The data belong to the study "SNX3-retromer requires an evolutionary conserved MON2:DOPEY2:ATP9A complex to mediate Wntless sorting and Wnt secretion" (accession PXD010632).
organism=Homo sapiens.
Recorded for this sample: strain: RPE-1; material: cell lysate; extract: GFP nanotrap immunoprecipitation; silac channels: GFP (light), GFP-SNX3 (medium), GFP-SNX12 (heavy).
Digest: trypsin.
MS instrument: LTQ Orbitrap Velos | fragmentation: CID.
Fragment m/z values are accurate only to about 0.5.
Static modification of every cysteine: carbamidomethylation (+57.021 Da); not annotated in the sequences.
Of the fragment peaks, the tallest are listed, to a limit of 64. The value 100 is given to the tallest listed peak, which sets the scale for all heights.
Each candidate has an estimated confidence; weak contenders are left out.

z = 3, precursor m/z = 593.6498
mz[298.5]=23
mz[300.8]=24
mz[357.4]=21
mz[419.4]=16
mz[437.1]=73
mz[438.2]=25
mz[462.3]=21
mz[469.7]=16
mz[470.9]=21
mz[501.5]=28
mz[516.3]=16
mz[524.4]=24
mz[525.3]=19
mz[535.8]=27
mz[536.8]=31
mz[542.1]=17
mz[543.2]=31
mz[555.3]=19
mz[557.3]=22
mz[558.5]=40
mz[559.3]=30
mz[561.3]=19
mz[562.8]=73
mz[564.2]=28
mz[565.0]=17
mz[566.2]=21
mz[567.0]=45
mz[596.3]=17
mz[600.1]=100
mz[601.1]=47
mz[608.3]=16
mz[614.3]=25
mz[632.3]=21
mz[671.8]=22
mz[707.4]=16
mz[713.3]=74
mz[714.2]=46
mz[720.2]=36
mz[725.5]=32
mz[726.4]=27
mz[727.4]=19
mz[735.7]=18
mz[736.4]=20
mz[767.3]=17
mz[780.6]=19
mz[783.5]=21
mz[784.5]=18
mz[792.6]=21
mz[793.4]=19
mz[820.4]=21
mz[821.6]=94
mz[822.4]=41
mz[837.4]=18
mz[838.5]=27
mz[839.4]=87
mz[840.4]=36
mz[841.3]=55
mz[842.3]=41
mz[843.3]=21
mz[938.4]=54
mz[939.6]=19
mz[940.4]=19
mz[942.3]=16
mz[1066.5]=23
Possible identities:
  HGNQYIQVNEPWK(+4)R(+6) | firm, 99%
Mods: a SILAC label on K13 and a heavy SILAC label on R14 | Calculated monoisotopic mass: 1777.9257 Da | Error: +1.0 ppm | Cleavages seen: 9 of 13 | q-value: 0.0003 | Species: Homo sapiens | Observed mass: 1777.928 Da
Identified fragments:
mz[298.5]=23 [?]
mz[300.8]=24 [b5²⁺]
mz[357.4]=21 [b6²⁺]
mz[419.4]=16 [?]
mz[437.1]=73 [b4]
mz[438.2]=25 [b4 13C]
mz[462.3]=21 [?]
mz[469.7]=16 [y7²⁺]
mz[470.9]=21 [b8²⁺]
mz[501.5]=28 [?]
mz[516.3]=16 [?]
mz[524.4]=24 [?]
mz[525.3]=19 [?]
mz[535.8]=27 [?]
mz[536.8]=31 [?]
mz[542.1]=17 [?]
mz[543.2]=31 [?]
mz[555.3]=19 [?]
mz[557.3]=22 [?]
mz[558.5]=40 [?]
mz[559.3]=30 [?]
mz[561.3]=19 [?]
mz[562.8]=73 [?]
mz[564.2]=28 [?]
mz[565.0]=17 [?]
mz[566.2]=21 [?]
mz[567.0]=45 [?]
mz[596.3]=17 [y4]
mz[600.1]=100 [b5]
mz[601.1]=47 [b5 13C]
mz[608.3]=16 [?]
mz[614.3]=25 [?]
mz[632.3]=21 [?]
mz[671.8]=22 [y10²⁺]
mz[707.4]=16 [?]
mz[713.3]=74 [b6]
mz[714.2]=46 [?]
mz[720.2]=36 [?]
mz[725.5]=32 [y5]
mz[726.4]=27 [?]
mz[727.4]=19 [?]
mz[735.7]=18 [?]
mz[736.4]=20 [y11²⁺]
mz[767.3]=17 [?]
mz[780.6]=19 [?]
mz[783.5]=21 [?]
mz[784.5]=18 [?]
mz[792.6]=21 [?]
mz[793.4]=19 [?]
mz[820.4]=21 [?]
mz[821.6]=94 [y13²⁺]
mz[822.4]=41 [?]
mz[837.4]=18 [?]
mz[838.5]=27 [?]
mz[839.4]=87 [y6]
mz[840.4]=36 [y6 13C]
mz[841.3]=55 [b7]
mz[842.3]=41 [?]
mz[843.3]=21 [?]
mz[938.4]=54 [y7]
mz[939.6]=19 [?]
mz[940.4]=19 [?]
mz[942.3]=16 [?]
mz[1066.5]=23 [y8]